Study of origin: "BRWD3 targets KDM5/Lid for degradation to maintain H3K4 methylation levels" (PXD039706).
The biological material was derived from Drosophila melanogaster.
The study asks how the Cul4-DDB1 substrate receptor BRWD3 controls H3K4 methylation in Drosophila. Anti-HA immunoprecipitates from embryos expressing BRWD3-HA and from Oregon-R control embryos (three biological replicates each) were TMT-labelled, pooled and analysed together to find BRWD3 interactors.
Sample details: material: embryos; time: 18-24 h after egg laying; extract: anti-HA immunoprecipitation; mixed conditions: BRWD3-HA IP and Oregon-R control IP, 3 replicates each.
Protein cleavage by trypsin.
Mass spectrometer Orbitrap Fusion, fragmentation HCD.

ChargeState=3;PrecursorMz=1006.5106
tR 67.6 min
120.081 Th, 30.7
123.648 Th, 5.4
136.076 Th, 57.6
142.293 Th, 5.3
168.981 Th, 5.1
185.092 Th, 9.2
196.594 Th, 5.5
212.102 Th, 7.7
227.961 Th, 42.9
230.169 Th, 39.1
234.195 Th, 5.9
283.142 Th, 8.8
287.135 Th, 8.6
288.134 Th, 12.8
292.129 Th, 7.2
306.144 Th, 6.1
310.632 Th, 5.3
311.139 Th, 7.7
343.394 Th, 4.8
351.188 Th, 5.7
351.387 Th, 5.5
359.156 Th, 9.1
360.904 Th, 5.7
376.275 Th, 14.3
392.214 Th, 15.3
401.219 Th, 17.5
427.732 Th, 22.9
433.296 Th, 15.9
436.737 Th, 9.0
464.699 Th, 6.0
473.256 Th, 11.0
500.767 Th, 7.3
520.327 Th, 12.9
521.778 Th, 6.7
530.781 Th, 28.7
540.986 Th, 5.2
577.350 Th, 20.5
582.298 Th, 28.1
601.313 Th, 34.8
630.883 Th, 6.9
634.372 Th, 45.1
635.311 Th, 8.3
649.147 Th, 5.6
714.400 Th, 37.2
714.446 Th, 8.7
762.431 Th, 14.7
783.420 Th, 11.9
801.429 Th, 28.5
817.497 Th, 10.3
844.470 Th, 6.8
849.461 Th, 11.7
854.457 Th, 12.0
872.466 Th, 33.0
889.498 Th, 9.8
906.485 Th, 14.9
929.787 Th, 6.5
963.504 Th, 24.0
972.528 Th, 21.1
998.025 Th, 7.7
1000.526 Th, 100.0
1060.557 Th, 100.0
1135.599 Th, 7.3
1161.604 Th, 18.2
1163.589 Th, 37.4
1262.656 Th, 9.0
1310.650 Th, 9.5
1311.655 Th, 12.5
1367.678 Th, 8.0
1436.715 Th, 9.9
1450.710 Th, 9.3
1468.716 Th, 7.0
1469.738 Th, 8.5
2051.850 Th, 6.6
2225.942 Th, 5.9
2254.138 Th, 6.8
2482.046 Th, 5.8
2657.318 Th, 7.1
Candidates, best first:
#1 [TMT6plex]-NEQLSAQYFGTLSSTTPGGSQGGSGK[TMT6plex], probability 0.99
Mods: a TMT 6/10/11-plex tag on the N-terminus and a TMT 6/10/11-plex tag on K26 | Chemical formula: C123[13C]8H207N33[15N]2O46 | Protein's organism: Drosophila melanogaster | Observed mass: 3016.510 Da | Order taken from the database: N1-E2
Marked peaks: y1 (376.28), y2 (433.30), y3 (520.33), y4 (577.35), y5 (634.37), y6 (762.43), y7 (849.46), y8 (906.49), y9 (963.50), y10 (1060.56), y10^2+ (530.78), y11 (1161.60), y12 (1262.66), y14 (1436.72), b2 (473.26), b3 (601.31), b4 (714.40), b5 (801.43), b6 (872.47), b7 (1000.53), b8 (1163.59), b9 (1310.65), b10 (1367.68), b11 (1468.72), y10-18^2+ (521.78), b5-18 (783.42), b6-18 (854.46), b11-18 (1450.71), a6 (844.47), a7 (972.53), a8 (1135.60), internal PGG (212.10), internal YF-28 (283.14), internal SAQ (287.14), internal FGT-18 (288.13), internal QY (292.13), internal FGT (306.14), internal YF (311.14), Imm-F (120.08), Imm-Y (136.08), tag ion (230.17), b9 M+1 (1311.66)